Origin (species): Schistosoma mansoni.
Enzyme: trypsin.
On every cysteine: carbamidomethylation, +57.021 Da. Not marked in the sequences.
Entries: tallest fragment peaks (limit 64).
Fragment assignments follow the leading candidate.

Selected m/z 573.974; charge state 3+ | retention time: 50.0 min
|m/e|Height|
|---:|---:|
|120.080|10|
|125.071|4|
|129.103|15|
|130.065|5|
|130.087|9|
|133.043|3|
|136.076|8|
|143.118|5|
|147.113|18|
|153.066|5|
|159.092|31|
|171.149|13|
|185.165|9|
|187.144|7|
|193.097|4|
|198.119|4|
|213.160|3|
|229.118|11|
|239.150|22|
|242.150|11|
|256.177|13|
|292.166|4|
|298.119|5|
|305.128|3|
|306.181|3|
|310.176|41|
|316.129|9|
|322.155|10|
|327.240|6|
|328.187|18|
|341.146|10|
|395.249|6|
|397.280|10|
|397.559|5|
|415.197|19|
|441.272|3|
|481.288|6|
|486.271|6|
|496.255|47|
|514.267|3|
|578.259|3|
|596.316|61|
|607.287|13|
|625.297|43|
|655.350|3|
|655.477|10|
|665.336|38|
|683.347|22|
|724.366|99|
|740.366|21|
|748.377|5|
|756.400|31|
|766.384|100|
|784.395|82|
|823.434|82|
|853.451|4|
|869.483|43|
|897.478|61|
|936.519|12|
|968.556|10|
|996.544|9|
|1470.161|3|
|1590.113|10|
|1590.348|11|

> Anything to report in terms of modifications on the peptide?
Nope.

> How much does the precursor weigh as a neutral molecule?
A neutral mass of 1718.900 Da follows from (m/z − 1.00728) × 3.

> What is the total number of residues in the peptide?
A total of 15 residues.

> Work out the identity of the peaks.
mz,ion
120.080,b2-NH3++
129.103,y1-H2O
130.087,y1-NH3
136.076,Imm-Y
147.113,y1
159.092,Imm-W
185.165,internal LV-CO
213.160,internal LV
229.118,internal VE
239.150,b2-NH3
256.177,b2
292.166,y2-H2O
298.119,internal EW-H2O
310.176,y2
316.129,internal EW
328.187,internal VVE
341.146,internal PAGD
415.197,internal VEW
441.272,internal LVVE
481.288,b5
496.255,y3
514.267,internal VVEW
578.259,internal VEWY
596.316,b6
607.287,y4-H2O
625.297,y4
655.350,a7
665.336,b7-H2O
683.347,b7
724.366,y5
756.400,a8
766.384,b8-H2O
784.395,b8
823.434,y6
869.483,a9
897.478,b9
936.519,y7
968.556,a10
996.544,b10

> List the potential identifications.
VRPAGDSTLVVEWYK
P(correct): 99%